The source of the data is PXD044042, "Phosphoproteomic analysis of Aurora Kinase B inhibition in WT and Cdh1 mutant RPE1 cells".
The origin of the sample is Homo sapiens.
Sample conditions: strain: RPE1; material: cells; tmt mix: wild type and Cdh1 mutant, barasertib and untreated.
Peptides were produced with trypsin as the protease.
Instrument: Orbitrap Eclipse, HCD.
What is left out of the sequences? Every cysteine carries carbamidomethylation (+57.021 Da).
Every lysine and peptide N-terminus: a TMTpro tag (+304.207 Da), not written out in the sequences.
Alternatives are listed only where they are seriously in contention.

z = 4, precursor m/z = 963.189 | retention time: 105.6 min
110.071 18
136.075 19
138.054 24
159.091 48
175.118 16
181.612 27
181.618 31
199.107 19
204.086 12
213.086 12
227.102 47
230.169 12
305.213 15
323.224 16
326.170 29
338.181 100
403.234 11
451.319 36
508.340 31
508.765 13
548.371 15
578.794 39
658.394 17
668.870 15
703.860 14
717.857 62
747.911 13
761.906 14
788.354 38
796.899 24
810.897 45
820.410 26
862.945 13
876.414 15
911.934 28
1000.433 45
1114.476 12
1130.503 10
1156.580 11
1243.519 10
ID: RNT[+79.9663]FIGTPYWMAPEVIACDENPDATYDYR 85%
Modifications: phosphorylation on T3 | Molecular formula: C162[13C]7H247N40[15N]2O55PS2 | Calculated monoisotopic mass: 3848.7177 Da | Share of listed intensity explained: 69% | Bonds covered: 11 of 28 | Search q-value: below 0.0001 | Observed mass: 3848.727 Da
Identified fragments:
* 338.181 = y2
* 717.857 = b9^2
* 159.091 = immonium W
* 227.102 = PE internal
* 810.897 = b10^2
* 1000.433 = y8
* 578.794 = b7-H2O^2
* 788.354 = y6
* 326.170 = PEV internal
* 911.934 = b12^2
* 199.107 = TP internal
* 136.075 = immonium Y
* 658.394 = b3-H3PO4
* 175.118 = y1
* 305.213 = cleaved tag
* 876.414 = b11^2
* 668.870 = b9-H3PO4^2
* 761.906 = b10-H3PO4^2
* 862.945 = b12-H3PO4^2
* 508.765 = b5^2
* 1114.476 = y9
* 213.086 = PD internal
* 1156.580 = b7-H2O
* 403.234 = b4-H3PO4^2
* 1243.519 = y10